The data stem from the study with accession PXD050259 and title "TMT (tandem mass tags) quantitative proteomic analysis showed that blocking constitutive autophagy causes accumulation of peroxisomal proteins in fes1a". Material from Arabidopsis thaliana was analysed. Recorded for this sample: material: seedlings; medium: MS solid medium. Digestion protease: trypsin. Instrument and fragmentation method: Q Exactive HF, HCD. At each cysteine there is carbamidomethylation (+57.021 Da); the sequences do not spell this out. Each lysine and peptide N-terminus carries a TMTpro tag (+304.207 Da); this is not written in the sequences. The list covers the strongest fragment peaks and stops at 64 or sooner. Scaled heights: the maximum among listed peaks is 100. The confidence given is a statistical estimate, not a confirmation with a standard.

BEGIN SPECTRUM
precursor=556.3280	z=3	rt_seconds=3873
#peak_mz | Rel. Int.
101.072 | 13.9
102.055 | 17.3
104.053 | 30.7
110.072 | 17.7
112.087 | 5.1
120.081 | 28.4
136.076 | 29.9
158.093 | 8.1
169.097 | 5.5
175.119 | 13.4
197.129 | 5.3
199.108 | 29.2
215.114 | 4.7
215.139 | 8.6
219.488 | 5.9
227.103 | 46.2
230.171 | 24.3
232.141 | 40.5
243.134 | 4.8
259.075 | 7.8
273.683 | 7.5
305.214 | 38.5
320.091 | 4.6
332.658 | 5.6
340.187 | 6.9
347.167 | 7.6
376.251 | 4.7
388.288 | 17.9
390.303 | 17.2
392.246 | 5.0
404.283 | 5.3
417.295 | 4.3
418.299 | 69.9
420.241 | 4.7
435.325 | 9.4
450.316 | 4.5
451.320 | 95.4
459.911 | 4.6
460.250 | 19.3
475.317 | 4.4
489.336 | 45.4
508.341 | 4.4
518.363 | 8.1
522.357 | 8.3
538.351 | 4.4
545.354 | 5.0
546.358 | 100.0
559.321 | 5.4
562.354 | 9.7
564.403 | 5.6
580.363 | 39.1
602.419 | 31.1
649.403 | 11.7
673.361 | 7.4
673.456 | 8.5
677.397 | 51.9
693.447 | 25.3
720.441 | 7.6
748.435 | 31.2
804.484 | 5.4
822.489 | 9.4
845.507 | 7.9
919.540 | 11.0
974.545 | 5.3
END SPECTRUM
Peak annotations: imm Q 101.072, imm E 102.055, imm M 104.053, internal-AP 169.097, internal-PE-CO 199.108, internal-EL-CO 215.139, internal-PE 227.103, internal-EL 243.134, intact tag 305.214, internal-PEL 340.187, a1 390.303, b1 418.299, y1 451.320, a2 518.363, b2 546.358, y2-H2O 562.354, y2 580.363, a3 649.403, b3 677.397, y3 693.447, a4 720.441, b4 748.435, y4-H2O 804.484, y4 822.489, y5 919.540
Peptide call: LQMAPELEK (0.99)
Chemical formula: C62[13C]14H129N13[15N]4O21S
Precursor mass error: +0.1 ppm
Matched intensity: 61%
Observed mass: 1665.962 Da
Order taken from the database: none